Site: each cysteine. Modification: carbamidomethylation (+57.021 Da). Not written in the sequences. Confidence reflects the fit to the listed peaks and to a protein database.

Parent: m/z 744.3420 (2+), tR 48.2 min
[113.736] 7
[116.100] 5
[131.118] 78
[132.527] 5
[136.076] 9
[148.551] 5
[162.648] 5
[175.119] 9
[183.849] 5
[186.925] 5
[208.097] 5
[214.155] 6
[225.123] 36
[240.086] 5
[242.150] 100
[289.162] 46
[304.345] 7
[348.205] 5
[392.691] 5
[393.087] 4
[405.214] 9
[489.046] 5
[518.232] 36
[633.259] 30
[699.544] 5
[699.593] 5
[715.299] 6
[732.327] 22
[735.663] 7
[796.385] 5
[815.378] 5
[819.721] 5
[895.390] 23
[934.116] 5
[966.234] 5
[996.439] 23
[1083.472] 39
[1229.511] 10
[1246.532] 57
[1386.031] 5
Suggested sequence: LQYSTYVDNDNR (prob. 0.99)
Mods: none | Formula: C63H94N18O24 | Calculated mass: 1486.6688 Da | Bond coverage: 9 of 11 | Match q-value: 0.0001 | Order taken from the database: L1-Q2, N9-D10
Interpreted peaks: 175.119: y1, 289.162: y2, 518.232: y4, 633.259: y5, 732.327: y6, 895.390: y7, 996.439: y8, 1083.472: y9, 1246.532: y10, 242.150: b2, 405.214: b3, 715.299: y6-NH3, 1229.511: y10-NH3, 225.123: b2-NH3, 214.155: a2, 136.076: imm Y

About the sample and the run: Cleaved with trypsin. These spectra were measured on Q Exactive.